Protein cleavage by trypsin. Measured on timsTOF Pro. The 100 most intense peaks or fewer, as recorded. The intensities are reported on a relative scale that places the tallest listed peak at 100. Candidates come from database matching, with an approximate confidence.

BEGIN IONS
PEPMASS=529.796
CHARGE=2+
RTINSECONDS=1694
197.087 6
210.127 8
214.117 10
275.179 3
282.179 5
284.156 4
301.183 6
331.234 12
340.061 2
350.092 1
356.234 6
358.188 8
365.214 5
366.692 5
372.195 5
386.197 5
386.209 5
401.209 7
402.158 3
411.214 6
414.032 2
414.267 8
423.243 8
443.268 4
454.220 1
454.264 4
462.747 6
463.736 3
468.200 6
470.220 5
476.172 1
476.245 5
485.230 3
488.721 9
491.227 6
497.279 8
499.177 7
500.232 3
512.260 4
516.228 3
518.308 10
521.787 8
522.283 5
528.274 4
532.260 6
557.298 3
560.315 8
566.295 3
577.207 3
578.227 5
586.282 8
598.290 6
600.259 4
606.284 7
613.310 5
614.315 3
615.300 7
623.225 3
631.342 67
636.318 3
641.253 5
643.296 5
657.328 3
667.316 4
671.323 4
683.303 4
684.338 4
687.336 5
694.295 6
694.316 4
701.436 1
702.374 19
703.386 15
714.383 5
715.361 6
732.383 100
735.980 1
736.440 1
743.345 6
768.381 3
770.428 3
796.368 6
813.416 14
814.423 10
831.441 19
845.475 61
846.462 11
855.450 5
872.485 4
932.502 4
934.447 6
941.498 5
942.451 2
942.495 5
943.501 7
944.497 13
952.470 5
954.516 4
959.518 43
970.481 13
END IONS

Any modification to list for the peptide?
Negative.

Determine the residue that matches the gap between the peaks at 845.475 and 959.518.
The separation is 114.043, consistent with asparagine (N) at residue mass 114.043.

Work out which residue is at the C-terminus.
The residue is lysine (K).

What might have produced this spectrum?
* VNLTNGEIAK (prob. 99%)

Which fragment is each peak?
y3 at 331.23 | y6 at 631.34 | y7 at 732.38 | y7^2 at 366.69 | y8 at 845.48 | y8^2 at 423.24 | y9 at 959.52 | b2 at 214.12 | y7-18 at 714.38 | y7-17 at 715.36 | y7-17^2 at 358.19 | y9-18 at 941.50 | y9-17 at 942.50

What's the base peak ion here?
The signal at m/z 732.383 corresponds to y7, namely the last 7 residues (TNGEIAK), charge 1+.

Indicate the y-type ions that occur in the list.
y3, y6, y7, y8 and y9.

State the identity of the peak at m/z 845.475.
The ion observed at m/z 845.475 is y8. It represents the last 8 residues (LTNGEIAK), charge 1+.

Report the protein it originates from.
S-adenosylmethionine synthase (metK, A5FJU1), residues 331 to 340.